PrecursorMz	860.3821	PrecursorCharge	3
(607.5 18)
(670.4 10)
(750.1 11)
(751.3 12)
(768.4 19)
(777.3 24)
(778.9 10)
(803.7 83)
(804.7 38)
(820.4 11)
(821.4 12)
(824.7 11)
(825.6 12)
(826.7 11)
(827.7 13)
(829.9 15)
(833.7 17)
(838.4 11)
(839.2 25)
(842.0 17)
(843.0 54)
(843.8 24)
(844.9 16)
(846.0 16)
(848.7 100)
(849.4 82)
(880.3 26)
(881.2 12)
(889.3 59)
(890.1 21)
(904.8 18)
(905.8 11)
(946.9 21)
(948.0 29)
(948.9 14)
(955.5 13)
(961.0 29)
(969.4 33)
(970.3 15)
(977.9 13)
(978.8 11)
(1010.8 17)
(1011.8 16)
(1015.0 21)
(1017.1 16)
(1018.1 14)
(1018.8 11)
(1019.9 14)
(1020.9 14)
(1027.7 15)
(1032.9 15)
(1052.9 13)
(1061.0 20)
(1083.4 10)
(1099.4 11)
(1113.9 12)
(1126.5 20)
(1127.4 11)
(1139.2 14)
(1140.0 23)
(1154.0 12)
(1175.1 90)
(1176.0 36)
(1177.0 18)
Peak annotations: y4 at 607.5, y6 +PV at 803.7, y7 +T at 904.8, y13(2+) at 777.3, b5 at 670.4, b8 +GNW at 1027.7, b15(2+) at 889.3, y6 M+1 at 804.7, y7 M+1 at 905.8
First choice: FYTEEGNWDM[Oxidation]TGNNTPVFWVR
Certainty: good, 90%
Mods: oxidation on M10
Calculated monoisotopic mass: 2578.1223 Da
Mass error: +0.8 ppm
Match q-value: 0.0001
Residues whose order the peaks leave open: F1-E5, G6-W8, D9-N14, P16-V17, F18-R21

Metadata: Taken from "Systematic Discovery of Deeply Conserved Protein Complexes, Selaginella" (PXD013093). Organism(s): Selaginella moellendorffii. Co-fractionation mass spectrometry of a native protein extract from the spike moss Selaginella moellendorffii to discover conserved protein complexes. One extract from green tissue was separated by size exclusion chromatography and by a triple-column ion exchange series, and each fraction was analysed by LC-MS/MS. Conditions of this sample: run type: fraction series; material: green tissue; extract: native protein extract, size exclusion chromatography; fraction: SEC fraction 20. The protease here was trypsin. Data were collected on Orbitrap Fusion Lumos. Fragment m/z values are accurate only to about 0.5.